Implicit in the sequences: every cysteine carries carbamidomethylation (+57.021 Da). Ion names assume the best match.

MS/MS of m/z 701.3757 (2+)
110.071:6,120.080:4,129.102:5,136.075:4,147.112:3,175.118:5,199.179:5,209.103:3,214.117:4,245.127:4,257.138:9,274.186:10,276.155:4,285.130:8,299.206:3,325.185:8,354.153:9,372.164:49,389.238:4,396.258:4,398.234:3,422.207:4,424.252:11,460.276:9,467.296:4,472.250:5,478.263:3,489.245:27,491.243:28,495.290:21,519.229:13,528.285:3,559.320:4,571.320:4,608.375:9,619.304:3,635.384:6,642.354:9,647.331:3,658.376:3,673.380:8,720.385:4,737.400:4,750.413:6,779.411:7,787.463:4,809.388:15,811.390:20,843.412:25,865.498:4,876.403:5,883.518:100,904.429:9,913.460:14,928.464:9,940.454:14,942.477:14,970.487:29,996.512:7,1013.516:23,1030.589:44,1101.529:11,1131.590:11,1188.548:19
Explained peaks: 110.071 (imm. H), 120.080 (imm. F), 129.102 (y1-H2O), 136.075 (imm. Y), 147.112 (y1), 209.103 (internal AH), 214.117 (internal NV), 245.127 (internal FP), 276.155 (y2), 325.185 (internal PIN), 354.153 (b3-H2O), 372.164 (b3), 389.238 (y3), 398.234 (internal INVA), 422.207 (b7++), 424.252 (internal PINV), 460.276 (y4), 472.250 (internal FPIN), 495.290 (internal PINVA), 519.229 (b4), 608.375 (internal PINVAI), 673.380 (y6), 843.412 (b7), 865.498 (y8-H2O), 883.518 (y8), 942.477 (b8), 1013.516 (b9), 1030.589 (y9)
Ranking: {"YAHFPINVAIEK": 0.99}
Modified residues: none
Elemental formula: C67H100N16O17
Theoretical neutral mass: 1400.7452 Da
Mass error: -6.0 ppm
Backbone bonds with an ion: 8 of 11
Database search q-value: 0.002
Source protein: Large ribosomal subunit protein uL6 alpha-beta domain-containing protein (PPAR00522_LOCUS15896, A0A6U0XEJ6)
Precursor neutral mass: 1400.737 Da
Peptide ends: one end was not made by the enzyme
Order not shown by the fragments: Y1-H3, P5-I6

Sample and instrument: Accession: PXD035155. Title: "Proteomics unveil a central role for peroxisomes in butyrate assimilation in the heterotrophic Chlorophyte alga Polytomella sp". The biological source of the sample is Polytomella sp. SAG 198.80. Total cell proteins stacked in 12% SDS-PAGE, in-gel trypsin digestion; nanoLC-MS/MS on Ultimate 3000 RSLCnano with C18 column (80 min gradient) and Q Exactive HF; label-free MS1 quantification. The sample: strain: SAG 198.80; material: cells; medium: HAP medium with acetate (1 gC/L); time: exponential growth phase. Proteolysis was carried out with trypsin. The peptides were measured on Q Exactive HF.